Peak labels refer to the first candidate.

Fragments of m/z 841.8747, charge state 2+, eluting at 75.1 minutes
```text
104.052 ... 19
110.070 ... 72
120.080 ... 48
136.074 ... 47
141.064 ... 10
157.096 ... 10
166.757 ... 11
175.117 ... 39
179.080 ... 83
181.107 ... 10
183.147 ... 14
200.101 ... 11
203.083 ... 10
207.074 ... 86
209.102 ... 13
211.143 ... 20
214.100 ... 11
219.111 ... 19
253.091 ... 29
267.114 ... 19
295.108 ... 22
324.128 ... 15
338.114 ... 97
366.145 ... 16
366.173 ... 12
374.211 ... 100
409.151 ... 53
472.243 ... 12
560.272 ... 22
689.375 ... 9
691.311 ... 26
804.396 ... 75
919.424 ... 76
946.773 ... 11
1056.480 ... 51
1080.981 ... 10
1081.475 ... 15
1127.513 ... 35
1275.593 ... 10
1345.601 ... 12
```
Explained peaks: {"y1+": 175.117, "y3+": 374.211, "y5+": 560.272, "y6+": 691.311, "y7+": 804.396, "y8+": 919.424, "y9+": 1056.480, "y10+": 1127.513, "b1+": 207.074, "b2+": 338.114, "b3+": 409.151, "a1+": 179.080, "internal AH-CO": 181.107, "internal AQ": 200.101, "internal MA": 203.083, "internal AH": 209.102, "internal AF": 219.111, "internal HD": 253.091, "internal AHD": 324.128, "internal HDL": 366.173, "imm M": 104.052, "imm H": 110.070, "imm F": 120.080, "imm Y": 136.074}
ID: [+43.0058]-YMAFAHDLMADAQR
Probability correct: 99%
Also possible: none
PTMs: carbamylation on the N-terminus | Calculated monoisotopic mass: 1681.7341 Da | Error: +0.4 ppm | Share of listed intensity explained: 83% | Cleavages seen: 11 of 13 | Protein match: Arylsulfatase A (ARSA, P15289) | Protein positions: 201-214 | Organism: Homo sapiens | Neutral mass: 1681.735 Da | Stretches of unproven order: A10-D11, A12-Q13

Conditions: The sample was taken from Homo sapiens. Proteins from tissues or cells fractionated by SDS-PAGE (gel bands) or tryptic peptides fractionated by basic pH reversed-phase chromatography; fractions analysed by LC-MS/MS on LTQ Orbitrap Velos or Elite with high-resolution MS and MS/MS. The sample: clinical group: histologically normal; time: adult; material: CD4+ T cells; extract: basic reversed-phase peptide fractionation; method: basic reversed-phase fractionation, LTQ Orbitrap Velos; fraction: 19. The enzyme used for digestion was trypsin. The fragments were produced by HCD.